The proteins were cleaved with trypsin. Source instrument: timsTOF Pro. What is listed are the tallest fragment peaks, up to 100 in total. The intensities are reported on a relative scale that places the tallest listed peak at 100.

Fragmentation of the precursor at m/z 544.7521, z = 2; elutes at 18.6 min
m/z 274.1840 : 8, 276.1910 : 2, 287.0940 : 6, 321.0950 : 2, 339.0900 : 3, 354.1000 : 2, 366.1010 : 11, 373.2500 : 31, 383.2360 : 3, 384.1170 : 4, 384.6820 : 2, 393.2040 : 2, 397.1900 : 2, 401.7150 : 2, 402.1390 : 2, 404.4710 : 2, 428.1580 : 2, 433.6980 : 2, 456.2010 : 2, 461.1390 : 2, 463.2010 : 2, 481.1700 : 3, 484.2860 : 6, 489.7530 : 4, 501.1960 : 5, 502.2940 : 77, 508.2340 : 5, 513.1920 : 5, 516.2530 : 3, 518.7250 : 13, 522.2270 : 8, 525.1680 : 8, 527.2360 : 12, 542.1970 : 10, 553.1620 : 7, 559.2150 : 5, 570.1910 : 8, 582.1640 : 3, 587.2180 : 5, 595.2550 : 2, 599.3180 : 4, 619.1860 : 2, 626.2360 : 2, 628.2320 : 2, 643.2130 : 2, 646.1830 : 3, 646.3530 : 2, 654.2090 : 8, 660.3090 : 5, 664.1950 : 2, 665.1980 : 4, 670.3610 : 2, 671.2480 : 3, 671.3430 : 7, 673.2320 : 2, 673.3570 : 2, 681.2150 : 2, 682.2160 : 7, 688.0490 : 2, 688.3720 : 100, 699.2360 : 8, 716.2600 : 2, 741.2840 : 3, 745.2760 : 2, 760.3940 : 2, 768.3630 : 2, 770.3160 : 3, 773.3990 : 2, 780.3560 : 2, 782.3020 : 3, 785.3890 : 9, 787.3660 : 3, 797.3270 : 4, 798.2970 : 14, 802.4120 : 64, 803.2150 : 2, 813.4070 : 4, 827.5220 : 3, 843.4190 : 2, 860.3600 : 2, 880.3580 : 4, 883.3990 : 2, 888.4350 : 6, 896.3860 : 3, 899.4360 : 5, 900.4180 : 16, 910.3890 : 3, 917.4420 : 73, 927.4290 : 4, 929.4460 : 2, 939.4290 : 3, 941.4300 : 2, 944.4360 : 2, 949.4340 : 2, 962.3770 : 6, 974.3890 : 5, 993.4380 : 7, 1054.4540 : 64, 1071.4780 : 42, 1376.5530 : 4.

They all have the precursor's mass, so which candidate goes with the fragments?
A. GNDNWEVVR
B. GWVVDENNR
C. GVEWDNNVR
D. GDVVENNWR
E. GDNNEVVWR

Answer: A, GNDNWEVVR. Matching b and y ions: 11 for A, 1 for B, 2 for C, 1 for D and 5 for E.

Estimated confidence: 99%
Peaks accounted for: y2 274.1840 | b3 287.0940 | y3 373.2500 | b4-NH3 384.1170 | y6-NH3 2+ 393.2040 | y6 2+ 401.7150 | y4-H2O 484.2860 | y4 502.2940 | y8 2+ 516.2530 | b5-NH3 570.1910 | b5 587.2180 | y5-H2O 670.3610 | y5-NH3 671.3430 | y5 688.3720 | b6-NH3 699.2360 | b6 716.2600 | y6-NH3 785.3890 | b7-H2O 797.3270 | b7-NH3 798.2970 | y6 802.4120 | b8-H2O 896.3860 | y7-H2O 899.4360 | y7-NH3 900.4180 | y7 917.4420